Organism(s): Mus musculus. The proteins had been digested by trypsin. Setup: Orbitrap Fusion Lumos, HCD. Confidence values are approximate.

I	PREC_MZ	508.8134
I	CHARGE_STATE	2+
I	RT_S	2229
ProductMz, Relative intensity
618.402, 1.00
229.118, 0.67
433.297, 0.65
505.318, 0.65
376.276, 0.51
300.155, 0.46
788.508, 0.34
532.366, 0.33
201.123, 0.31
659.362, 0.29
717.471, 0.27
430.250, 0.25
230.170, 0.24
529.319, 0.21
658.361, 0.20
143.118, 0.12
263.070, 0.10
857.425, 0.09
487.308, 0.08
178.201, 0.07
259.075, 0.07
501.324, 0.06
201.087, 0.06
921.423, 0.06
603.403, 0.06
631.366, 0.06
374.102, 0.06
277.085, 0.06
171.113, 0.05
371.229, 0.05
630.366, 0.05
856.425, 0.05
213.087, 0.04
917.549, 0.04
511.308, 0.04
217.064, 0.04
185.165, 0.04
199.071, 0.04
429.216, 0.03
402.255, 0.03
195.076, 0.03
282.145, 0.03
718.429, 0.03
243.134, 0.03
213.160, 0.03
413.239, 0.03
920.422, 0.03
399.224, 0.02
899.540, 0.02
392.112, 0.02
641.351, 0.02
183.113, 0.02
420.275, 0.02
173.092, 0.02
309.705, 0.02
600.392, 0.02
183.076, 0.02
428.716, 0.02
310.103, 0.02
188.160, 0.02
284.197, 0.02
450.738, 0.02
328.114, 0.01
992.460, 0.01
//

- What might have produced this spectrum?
  - VEAVLEK(tmt): 99%

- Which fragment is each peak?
  376.276 = y1 +K(tmt), 505.318 = y2 +E, 618.402 = y3 +L, 717.471 = y4 +V, 788.508 = y5 +A, 917.549 = y6 +E, 229.118 = b2 +VE, 300.155 = b3 +A, 399.224 = b4 +V, 641.351 = b6 +LE, 487.308 = y2-H2O, 600.392 = y3-H2O, 899.540 = y6-H2O, 282.145 = b3-H2O, 201.123 = a2, 371.229 = a4, 143.118 = internal AV-CO, 171.113 = internal AV, 173.092 = internal EA-CO, 183.076 = internal EA-H2O, 185.165 = internal VL-CO, 201.087 = internal EA, 213.160 = internal VL, 243.134 = internal LE, 284.197 = internal AVL, 413.239 = internal EAVL, 230.170 = intact tag